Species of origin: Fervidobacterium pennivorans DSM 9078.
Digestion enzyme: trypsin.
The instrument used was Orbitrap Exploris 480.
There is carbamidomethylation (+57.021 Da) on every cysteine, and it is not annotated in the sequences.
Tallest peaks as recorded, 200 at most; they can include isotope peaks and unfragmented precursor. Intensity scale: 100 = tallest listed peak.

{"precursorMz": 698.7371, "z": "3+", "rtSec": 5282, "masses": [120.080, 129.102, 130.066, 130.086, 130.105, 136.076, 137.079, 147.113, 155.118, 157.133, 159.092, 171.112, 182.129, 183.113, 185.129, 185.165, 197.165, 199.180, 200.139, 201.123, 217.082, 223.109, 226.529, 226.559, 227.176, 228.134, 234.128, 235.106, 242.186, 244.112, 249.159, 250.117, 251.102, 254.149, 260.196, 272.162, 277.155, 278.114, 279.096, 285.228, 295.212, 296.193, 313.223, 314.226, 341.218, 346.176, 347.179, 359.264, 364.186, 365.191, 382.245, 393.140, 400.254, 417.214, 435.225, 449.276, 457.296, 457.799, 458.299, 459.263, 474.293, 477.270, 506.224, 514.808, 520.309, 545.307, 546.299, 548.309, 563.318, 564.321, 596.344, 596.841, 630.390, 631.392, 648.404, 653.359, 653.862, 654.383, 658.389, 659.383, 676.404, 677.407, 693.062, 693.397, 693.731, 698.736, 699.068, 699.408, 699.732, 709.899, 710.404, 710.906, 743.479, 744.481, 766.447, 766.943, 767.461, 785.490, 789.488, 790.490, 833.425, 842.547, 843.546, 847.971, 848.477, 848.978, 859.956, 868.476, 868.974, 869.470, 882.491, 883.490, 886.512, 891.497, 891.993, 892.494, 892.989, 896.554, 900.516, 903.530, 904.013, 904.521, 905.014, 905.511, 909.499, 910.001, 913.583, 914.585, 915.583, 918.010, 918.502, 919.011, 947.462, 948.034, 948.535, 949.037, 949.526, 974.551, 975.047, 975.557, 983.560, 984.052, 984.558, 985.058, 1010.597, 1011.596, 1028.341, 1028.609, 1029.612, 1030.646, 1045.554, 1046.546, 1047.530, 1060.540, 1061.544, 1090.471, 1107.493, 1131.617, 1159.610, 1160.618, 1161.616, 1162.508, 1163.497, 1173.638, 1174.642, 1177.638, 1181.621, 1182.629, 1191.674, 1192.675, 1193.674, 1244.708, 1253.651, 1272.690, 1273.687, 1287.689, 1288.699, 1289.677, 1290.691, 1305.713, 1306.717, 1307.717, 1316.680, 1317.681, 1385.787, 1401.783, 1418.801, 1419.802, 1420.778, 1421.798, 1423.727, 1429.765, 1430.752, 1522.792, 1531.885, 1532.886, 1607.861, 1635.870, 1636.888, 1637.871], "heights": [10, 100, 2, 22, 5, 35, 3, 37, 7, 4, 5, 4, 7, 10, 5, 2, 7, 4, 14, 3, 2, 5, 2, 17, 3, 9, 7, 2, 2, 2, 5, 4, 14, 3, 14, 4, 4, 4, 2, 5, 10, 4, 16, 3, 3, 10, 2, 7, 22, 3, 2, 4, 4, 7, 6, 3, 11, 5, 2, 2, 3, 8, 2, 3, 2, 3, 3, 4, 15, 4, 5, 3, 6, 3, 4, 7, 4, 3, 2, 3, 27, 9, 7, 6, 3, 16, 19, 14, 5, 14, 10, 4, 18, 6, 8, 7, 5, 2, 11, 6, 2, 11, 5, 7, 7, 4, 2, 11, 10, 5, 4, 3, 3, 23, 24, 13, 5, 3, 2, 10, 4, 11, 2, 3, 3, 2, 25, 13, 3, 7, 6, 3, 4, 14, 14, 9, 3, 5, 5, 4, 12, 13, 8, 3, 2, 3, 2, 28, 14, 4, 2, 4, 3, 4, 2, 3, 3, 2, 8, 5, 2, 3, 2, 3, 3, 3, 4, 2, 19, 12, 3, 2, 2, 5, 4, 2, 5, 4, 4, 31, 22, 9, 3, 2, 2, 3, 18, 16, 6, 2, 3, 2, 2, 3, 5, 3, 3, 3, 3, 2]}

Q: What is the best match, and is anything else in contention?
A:
#1 KAISYIINYDAVIRDVLK - 99%

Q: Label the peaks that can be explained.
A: y1-H2O at 129.102, y1-NH3 at 130.086, y1-H2O 13C at 130.105, Imm-Y at 136.076, Imm-Y 13C at 137.079, y1 at 147.113, int. AI-CO at 157.133, int. AV at 171.112, b2-H2O at 182.129, b2-NH3 at 183.113, int. AI at 185.129, int. II-CO at 199.180, b2 at 200.139, int. IS at 201.123, int. SY-CO at 223.109, int. II at 227.176, int. IN at 228.134, y2-H2O at 242.186, int. YI-CO at 249.159, int. NY-CO at 250.117, int. SY at 251.102, int. AIS-H2O at 254.149, y2 at 260.196, int. AIS at 272.162, int. YI at 277.155, int. NY at 278.114, int. YD at 279.096, a3 at 285.228, b3-H2O at 295.212, b3-NH3 at 296.193, b3 at 313.223, b3 13C at 314.226, int. IIN at 341.218, int. ISY-H2O at 346.176, int. ISY-H2O 13C at 347.179, y3 at 359.264, int. ISY at 364.186, int. ISY 13C at 365.191, b4-H2O at 382.245, int. NYD at 393.140, b4 at 400.254, int. AISY at 435.225, y8++ at 457.296, y8++ 13C at 457.799, y8++ 13C2 at 458.299, y4 at 474.293, int. ISYI at 477.270, int. INYD at 506.224, y9++ at 514.808, b5-H2O at 545.307, b5-NH3 at 546.299, b5 at 563.318, b5 13C at 564.321, y10++ at 596.344, y10++ 13C at 596.841, y5 at 630.390, y5 13C at 631.392, a6 at 648.404, y11++ at 653.359, y11++ 13C at 653.862, b6-H2O at 658.389, b6-NH3 at 659.383, b6 at 676.404, b6 13C at 677.407, parent-NH3+++ at 693.062, parent-NH3+++ 13C at 693.397, parent-NH3+++ 13C2 at 693.731, parent+++ at 698.736, parent+++ 13C at 699.068, parent+++ 13C2 at 699.408, y12++ at 709.899, y12++ 13C at 710.404, y12++ 13C2 at 710.906, y6 at 743.479, y6 13C at 744.481, y13++ at 766.447, y13++ 13C at 766.943, b7 at 789.488, b7 13C at 790.490, y7 at 842.547, y7 13C at 843.546, y14++ at 847.971, y14++ 13C at 848.477, y14++ 13C2 at 848.978, b15-NH3++ at 859.956, b15++ at 868.476, b15++ 13C at 868.974, b15++ 13C2 at 869.470, y15-H2O++ at 882.491, b8-NH3 at 886.512, y15++ at 891.497, y15++ 13C at 891.993, y15++ 13C2 at 892.494, y15++ 13C3 at 892.989, y8-NH3 at 896.554, b8 at 903.530, b16-NH3++ at 909.499, b16-NH3++ 13C at 910.001, y8 at 913.583, y8 13C at 914.585, y8 13C2 at 915.583, b16++ at 918.010, y16++ at 948.034, y16++ 13C at 948.535, y16++ 13C2 at 949.037, b17++ at 974.551, b17++ 13C at 975.047, b17++ 13C2 at 975.557, y17++ at 983.560, y9-H2O at 1010.597, y9 at 1028.609, y9 13C at 1029.612, b10 at 1181.621, b10 13C at 1182.629, y10 at 1191.674, y10 13C at 1192.675, y10 13C2 at 1193.674, y11-NH3 at 1288.699, y11 at 1305.713, y11 13C at 1306.717, y11 13C2 at 1307.717, y12-NH3 at 1401.783, y12 at 1418.801, y12 13C at 1419.802, y13 at 1531.885, y13 13C at 1532.886

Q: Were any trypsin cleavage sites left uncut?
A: The enzyme failed to cut after K1 and R14, giving a count of 2.